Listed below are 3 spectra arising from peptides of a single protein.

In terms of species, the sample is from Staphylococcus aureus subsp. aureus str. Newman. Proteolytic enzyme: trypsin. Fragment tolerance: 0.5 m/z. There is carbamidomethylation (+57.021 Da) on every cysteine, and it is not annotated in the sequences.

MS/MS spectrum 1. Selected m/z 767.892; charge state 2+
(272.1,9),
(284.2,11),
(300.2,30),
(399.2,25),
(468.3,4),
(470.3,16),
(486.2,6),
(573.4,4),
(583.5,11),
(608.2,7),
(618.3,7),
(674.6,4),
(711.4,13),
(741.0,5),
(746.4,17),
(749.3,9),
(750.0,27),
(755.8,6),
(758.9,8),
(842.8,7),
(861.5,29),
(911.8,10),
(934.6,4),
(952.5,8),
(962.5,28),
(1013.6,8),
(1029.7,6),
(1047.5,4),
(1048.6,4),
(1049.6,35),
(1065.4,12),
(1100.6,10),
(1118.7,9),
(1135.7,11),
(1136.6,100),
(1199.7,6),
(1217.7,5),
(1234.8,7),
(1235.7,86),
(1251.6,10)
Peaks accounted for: 284.2 -> y2+ +VR[Label:13C(6)15N(4)], 470.3 -> y4+ +AD, 583.5 -> y5+ +L, 746.4 -> y6+ +Y, 861.5 -> y7+ +D, 962.5 -> y8+ +T, 1049.6 -> y9+ +S, 1136.6 -> y10+ +S, 1235.7 -> y11+ +V, 618.3 -> y11++, 711.4 -> y12++ +W, 300.2 -> b2+ +LW, 486.2 -> b4+ +VS, 573.4 -> b5+ +S, 952.5 -> b8+ +TDY, 1251.6 -> b11+ +LAD, 1217.7 -> y11-H2O+, 468.3 -> b4-H2O+, 1047.5 -> b9-H2O+, 1048.6 -> b9-NH3+, 272.1 -> a2+, 399.2 -> y3+ or b3+, 1118.7 -> b10-H2O+ or y10-H2O+, 758.9 -> precursor-H2O++
Call: LWVSSTDYLADVR[Label:13C(6)15N(4)]
Estimated probability: 99%
Not ruled out: none in contention

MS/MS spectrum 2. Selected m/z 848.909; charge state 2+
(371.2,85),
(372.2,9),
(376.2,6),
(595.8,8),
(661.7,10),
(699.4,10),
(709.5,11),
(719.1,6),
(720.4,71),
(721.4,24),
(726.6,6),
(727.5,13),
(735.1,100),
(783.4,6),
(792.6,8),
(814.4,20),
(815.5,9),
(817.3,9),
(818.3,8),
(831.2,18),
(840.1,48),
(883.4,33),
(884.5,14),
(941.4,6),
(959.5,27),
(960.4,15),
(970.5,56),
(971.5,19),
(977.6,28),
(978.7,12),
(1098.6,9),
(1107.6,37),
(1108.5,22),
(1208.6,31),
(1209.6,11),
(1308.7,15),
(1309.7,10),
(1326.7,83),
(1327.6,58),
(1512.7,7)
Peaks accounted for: 371.2 -> y2+ +WR[Label:13C(6)15N(4)], 720.4 -> y5+ +PHD, 883.4 -> y6+ +Y, 970.5 -> y7+ +S, 1107.6 -> y8+ +H, 1208.6 -> y9+ +T, 661.7 -> y10++ +I, 735.1 -> y11++ +F, 792.6 -> y12++ +D, 376.2 -> b3+ +LDF, 727.5 -> b6+ +ITH, 814.4 -> b7+ +S, 977.6 -> b8+ +Y, 1326.7 -> b11+ +PHD, 1512.7 -> b12+ +W, 595.8 -> y9-H2O++, 783.4 -> y12-H2O++, 709.5 -> b6-H2O+, 959.5 -> b8-H2O+, 1308.7 -> b11-H2O+, 699.4 -> a6+, 840.1 -> precursor-H2O++, 372.2 -> y2+ isotope, 721.4 -> y5+ isotope, 815.5 -> b7+ isotope, 884.5 -> y6+ isotope, 960.4 -> b8-H2O+ isotope, 971.5 -> y7+ isotope, 978.7 -> b8+ isotope, 1108.5 -> y8+ isotope, 1209.6 -> y9+ isotope, 1309.7 -> b11-H2O+ isotope, 1327.6 -> b11+ isotope
Call: LDFITHSYPHDWR[Label:13C(6)15N(4)]
Estimated probability: 99%
Not ruled out: none in contention

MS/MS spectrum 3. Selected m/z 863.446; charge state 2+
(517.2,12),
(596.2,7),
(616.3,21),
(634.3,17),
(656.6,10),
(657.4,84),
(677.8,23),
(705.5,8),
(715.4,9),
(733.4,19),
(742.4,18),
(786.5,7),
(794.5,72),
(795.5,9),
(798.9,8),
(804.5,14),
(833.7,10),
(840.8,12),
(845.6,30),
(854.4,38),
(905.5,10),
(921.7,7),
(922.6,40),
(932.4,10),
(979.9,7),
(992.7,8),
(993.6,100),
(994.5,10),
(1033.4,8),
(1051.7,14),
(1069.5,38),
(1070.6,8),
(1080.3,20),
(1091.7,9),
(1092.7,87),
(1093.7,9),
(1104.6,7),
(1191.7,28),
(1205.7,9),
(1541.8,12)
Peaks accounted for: 657.4 -> y5+, 794.5 -> y6+ +H, 922.6 -> y7+ +Q, 993.6 -> y8+ +A, 1092.7 -> y9+ +V, 1191.7 -> y10+ +V, 596.2 -> y10++, 742.4 -> y12++ +EY, 798.9 -> y13++ +L, 634.3 -> b5+, 733.4 -> b6+ +V, 804.5 -> b7+ +A, 932.4 -> b8+ +Q, 1069.5 -> b9+ +H, 1541.8 -> b13+, 905.5 -> y7-NH3+, 517.2 -> b4-H2O+, 616.3 -> b5-H2O+, 715.4 -> b6-H2O+, 786.5 -> b7-H2O+, 705.5 -> a6+, 854.4 -> precursor-H2O++, 795.5 -> y6+ isotope, 994.5 -> y8+ isotope, 1070.6 -> b9+ isotope, 1093.7 -> y9+ isotope
Call: ELEYVVAQHPFLDR[Label:13C(6)15N(4)]
Estimated probability: 99%
Not ruled out: none in contention

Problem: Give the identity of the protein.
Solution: Isoleucine--tRNA ligase (ileS, A6QG93).

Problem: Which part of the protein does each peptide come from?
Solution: ELEYVVAQHPFLDR (292-305), LDFITHSYPHDWR (387-399), LWVSSTDYLADVR (620-632).

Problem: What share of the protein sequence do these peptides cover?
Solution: That is 40 of 917 residues, so 4%.